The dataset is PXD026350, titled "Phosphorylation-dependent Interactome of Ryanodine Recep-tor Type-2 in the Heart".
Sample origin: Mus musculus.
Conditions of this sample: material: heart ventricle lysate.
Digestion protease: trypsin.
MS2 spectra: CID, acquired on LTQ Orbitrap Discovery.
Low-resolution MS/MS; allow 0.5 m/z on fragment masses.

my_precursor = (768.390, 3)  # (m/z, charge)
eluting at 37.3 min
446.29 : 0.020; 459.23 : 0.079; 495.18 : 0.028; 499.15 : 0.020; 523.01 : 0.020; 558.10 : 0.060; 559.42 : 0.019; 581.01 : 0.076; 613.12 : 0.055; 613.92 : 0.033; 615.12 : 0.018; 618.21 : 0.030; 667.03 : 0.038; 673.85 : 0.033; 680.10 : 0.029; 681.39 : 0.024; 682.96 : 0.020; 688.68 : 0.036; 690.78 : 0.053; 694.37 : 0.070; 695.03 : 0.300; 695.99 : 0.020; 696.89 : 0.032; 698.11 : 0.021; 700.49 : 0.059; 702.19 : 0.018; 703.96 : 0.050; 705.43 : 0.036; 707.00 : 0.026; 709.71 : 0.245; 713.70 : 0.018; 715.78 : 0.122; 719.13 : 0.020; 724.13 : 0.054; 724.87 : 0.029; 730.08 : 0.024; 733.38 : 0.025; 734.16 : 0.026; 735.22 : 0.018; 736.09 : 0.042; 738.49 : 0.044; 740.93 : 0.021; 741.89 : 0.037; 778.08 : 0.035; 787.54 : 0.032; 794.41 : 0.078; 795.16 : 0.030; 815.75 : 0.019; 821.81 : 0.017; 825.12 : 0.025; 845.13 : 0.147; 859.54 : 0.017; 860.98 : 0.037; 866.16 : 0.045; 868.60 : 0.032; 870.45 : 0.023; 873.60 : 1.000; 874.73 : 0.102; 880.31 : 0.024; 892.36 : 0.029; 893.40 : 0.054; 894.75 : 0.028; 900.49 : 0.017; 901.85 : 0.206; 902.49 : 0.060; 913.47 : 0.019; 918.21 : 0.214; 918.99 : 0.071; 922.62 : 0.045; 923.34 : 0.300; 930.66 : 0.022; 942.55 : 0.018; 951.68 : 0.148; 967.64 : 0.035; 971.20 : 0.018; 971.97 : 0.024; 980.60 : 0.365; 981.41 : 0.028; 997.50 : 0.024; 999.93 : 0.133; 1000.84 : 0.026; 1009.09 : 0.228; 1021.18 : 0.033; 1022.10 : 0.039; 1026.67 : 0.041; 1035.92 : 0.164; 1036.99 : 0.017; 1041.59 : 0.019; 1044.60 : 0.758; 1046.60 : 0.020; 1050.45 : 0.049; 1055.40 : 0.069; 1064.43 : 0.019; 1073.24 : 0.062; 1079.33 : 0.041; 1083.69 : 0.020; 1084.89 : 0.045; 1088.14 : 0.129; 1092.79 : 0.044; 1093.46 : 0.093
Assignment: [Carbamidomethyl]-ASQDVGTAVAWYQQKPGQSPK, probability 70%
Observed mass: 2302.148 Da
Fragment assignments: y12++ 709.71, y15++ 845.13, y16++ 873.60, y17++ or b17++ 923.34, y18++ 980.60, y9 997.50, y19-H2O++ or y19-NH3++ 1035.92, y19++ 1044.60, y20++ 1088.14